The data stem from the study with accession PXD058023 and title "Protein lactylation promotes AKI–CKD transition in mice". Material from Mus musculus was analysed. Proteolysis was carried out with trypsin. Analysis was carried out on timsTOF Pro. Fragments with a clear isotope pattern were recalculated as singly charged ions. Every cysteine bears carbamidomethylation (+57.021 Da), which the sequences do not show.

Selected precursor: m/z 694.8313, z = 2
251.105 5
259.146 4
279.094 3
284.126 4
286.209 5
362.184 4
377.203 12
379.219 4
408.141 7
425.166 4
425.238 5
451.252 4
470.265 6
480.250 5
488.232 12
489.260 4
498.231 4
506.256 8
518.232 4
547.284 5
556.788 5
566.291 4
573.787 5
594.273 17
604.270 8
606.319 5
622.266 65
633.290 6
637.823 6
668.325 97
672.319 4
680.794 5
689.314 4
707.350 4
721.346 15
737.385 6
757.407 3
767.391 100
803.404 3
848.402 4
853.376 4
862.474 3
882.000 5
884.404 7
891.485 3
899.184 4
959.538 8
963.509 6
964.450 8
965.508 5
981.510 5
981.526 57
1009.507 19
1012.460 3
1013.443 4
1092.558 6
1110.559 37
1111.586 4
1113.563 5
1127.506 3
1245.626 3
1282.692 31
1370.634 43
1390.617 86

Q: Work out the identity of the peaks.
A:
  251.105 a2
  279.094 b2
  377.203 y3
  408.141 b3
  488.232 y4-NH3
  594.273 a4
  604.270 b4-H2O
  622.266 b4
  668.325 y5
  721.346 b5
  767.391 y6
  884.404 b6
  963.509 y7-H2O
  981.526 y7
  1012.460 b7
  1092.558 y8-H2O
  1110.559 y8

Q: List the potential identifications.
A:
- DYEK(hib)VYQTEK: 0.90

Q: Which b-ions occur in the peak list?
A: b2, b3, b4, b5, b6 and b7.